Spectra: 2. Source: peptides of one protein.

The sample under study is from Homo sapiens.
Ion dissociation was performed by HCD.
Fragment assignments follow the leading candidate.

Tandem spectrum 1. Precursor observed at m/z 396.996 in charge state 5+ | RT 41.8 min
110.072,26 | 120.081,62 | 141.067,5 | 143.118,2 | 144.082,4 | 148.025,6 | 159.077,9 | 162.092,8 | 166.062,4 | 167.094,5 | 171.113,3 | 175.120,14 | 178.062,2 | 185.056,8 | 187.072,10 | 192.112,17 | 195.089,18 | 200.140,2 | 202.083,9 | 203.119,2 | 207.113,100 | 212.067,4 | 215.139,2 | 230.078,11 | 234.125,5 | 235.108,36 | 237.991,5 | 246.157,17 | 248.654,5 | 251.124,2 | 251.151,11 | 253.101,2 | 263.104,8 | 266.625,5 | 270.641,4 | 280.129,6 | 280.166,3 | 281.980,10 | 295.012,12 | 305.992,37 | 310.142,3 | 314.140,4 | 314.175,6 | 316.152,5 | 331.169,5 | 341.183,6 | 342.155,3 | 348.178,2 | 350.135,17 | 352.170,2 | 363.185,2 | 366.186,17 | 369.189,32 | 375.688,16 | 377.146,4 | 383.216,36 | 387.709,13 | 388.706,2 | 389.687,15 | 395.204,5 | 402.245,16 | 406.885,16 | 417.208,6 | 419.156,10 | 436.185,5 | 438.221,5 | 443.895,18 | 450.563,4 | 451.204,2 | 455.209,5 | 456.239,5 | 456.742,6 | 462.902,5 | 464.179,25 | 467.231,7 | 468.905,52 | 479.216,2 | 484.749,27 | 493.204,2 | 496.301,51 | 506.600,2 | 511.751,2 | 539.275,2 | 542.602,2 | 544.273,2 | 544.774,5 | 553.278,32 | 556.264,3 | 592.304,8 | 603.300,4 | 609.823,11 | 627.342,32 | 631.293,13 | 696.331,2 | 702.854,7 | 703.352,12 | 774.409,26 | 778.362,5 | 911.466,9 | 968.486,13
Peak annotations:
110.07: immonium H
120.08: immonium F
143.12: internal-LG-CO
159.08: internal-GE-CO
167.09: internal-HG-CO
171.11: internal-LG
175.12: y1
187.07: internal-GE
192.11: y3²⁺
195.09: internal-HG
202.08: internal-DN-CO
207.11: a2
230.08: internal-DN
235.11: b2
246.16: y2
248.65: y4²⁺
251.15: internal-LH
263.10: internal-FD
314.18: y5²⁺
342.16: internal-GHF
350.14: b3
366.19: y3-NH3
369.19: y9³⁺
377.15: internal-FDN
383.22: y3
387.71: y6²⁺
406.89: y10³⁺
436.19: a4
456.24: y7²⁺
464.18: b4
468.91: y12³⁺
479.22: internal-HGHF
484.75: y8²⁺
496.30: y4
506.60: y13³⁺
553.28: y9²⁺
609.82: y10²⁺
627.34: y5
702.85: y12²⁺
774.41: y6
911.47: y7
968.49: y8
Proposed peptides:
  SFDNLGELHGHFMLHAR: confident

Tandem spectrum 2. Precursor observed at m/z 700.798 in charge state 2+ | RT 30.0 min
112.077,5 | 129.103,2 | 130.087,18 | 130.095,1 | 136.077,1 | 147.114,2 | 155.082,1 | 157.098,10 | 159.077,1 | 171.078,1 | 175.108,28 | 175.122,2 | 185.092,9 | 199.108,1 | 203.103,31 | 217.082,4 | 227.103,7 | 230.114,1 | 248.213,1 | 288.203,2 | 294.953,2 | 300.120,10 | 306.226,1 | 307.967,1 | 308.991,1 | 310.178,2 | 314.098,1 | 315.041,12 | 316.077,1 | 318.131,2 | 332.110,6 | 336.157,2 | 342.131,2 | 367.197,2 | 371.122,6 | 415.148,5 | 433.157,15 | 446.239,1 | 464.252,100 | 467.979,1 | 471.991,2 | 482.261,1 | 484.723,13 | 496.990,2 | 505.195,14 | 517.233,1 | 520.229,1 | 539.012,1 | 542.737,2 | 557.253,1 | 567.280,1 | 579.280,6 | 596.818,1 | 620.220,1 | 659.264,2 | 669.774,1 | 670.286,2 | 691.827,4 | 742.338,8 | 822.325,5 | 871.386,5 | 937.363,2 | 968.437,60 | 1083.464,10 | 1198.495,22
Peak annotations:
129.10: y1-H2O
130.09: y1-NH3
136.08: immonium Y
147.11: y1
155.08: internal-PG
175.11: a2
185.09: b2-H2O
199.11: internal-PE-CO
203.10: b2
217.08: internal-TD
227.10: internal-PE
300.12: b3-H2O
310.18: y2
314.10: internal-TDD-H2O
318.13: b3
332.11: internal-TDD
342.13: internal-DPE
367.20: y3
415.15: b4-H2O
433.16: b4
446.24: y4-H2O
464.25: y4
484.72: y8²⁺
505.20: internal-DPEY
579.28: y5
659.26: b6
742.34: y6
822.33: b7
871.39: y7
968.44: y8
1083.46: y9
1198.50: y10
Proposed peptides:
  TTDDPEYDPGYK: confident

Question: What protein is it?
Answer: Zinc finger protein 428 (ZNF428, Q96B54).

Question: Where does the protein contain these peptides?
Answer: TTDDPEYDPGYK (55-66), SFDNLGELHGHFMLHAR (169-185).

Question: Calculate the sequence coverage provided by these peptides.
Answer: Covered: 29 of 188 residues = 15%.